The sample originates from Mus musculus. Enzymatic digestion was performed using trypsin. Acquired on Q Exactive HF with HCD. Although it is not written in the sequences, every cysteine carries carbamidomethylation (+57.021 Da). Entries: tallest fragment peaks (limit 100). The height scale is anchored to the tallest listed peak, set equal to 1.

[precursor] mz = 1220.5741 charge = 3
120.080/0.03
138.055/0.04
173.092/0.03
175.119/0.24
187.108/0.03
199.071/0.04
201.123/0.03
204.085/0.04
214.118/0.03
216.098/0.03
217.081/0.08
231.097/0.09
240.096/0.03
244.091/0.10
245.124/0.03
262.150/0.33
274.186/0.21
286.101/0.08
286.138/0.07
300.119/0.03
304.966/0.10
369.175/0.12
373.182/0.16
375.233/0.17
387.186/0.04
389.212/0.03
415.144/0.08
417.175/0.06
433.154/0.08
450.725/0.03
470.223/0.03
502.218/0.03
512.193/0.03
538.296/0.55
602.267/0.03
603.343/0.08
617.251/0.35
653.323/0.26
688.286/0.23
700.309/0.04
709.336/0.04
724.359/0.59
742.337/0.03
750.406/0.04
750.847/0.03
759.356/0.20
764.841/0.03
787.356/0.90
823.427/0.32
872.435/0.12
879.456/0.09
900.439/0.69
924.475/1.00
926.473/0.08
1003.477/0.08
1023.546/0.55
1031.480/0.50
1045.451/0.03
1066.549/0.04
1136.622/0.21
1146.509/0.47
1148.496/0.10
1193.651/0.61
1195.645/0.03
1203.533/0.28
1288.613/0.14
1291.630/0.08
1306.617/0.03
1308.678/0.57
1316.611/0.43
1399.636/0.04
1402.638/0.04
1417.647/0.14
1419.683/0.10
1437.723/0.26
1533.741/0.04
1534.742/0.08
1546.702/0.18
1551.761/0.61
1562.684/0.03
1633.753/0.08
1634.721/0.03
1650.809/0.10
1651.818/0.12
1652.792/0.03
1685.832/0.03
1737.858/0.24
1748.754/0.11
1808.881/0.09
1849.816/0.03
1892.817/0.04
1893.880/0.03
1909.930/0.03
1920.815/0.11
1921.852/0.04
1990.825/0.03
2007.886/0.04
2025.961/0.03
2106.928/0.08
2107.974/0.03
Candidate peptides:
- WPETPLLLEASEFM(ox)AEESNEKFWQ(deam)FVETVR: 25%
- WPETPLLLEASEFM(ox)AEESN(deam)EKFWQFVETVR: 10%
- something unlisted: 65%
The doubt is over which residue is modified.
Neutral mass: 3658.700 Da
Interpreted peaks (top candidate):
120.080: imm(F)
175.119: y1
274.186: y2
375.233: y3
603.343: y5
724.359: b6
750.406: y6
879.456: y7
900.439: y14 2+
1203.533: y19-NH3 2+
1634.721: b27-NH3 2+
1652.792: y13-H2O